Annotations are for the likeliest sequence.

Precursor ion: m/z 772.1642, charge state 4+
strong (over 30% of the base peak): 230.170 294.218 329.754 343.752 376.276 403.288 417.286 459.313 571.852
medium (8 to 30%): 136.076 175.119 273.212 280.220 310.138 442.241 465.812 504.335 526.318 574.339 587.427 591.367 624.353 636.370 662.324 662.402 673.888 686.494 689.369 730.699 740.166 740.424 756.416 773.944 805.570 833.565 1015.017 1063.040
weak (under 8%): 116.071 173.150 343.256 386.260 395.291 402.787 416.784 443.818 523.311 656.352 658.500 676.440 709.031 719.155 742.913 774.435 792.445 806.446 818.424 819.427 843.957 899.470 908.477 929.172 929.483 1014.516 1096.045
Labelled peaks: 376.28 is y1; 523.31 is y2; 656.35 is y7^2; 587.43 is b1; 294.22 is b1^2; 686.49 is b2; 343.75 is b2^2; 833.57 is b3; 417.29 is b3^2; 465.81 is b4^2; 571.85 is b6^2; 636.37 is b7^2; 459.31 is y2-64; 574.34 is y3-64; 689.37 is y4-64; 624.35 is y7-64^2; 658.50 is a2; 805.57 is a3; 310.14 is internal-PPD; 230.17 is tag ion
Suggested sequence: [+229.1629]-K[+229.1629]VFPPDEM[+15.9949]EQVSNK[+229.1629]DDM[+15.9949]K[+229.1629]
Confidence: 99%
Chemical formula: C123[13C]16H225N27[15N]4O42S2 | Bond coverage: 9 of 17 | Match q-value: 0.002 | Taxon: Mus musculus | Precursor neutral mass: 3084.628 Da | Order taken from the database: P5-D6, M8-V11, S12-D16

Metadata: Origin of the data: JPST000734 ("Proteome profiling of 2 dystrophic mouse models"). Species sampled: Mus musculus. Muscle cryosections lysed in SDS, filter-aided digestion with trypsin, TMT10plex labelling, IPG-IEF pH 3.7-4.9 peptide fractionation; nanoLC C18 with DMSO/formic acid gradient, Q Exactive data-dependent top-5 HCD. Conditions of this sample: strain: C57BL/6 background; material: tibialis anterior muscle; health: mixed: healthy and Duchenne muscular dystrophy models; multiplexed genotypes: wild type, mdx, mdx52 (3 mice each); fraction: IEF fraction 51. Peptides were produced with trypsin as the protease. Acquisition details: instrument Q Exactive, fragmentation HCD.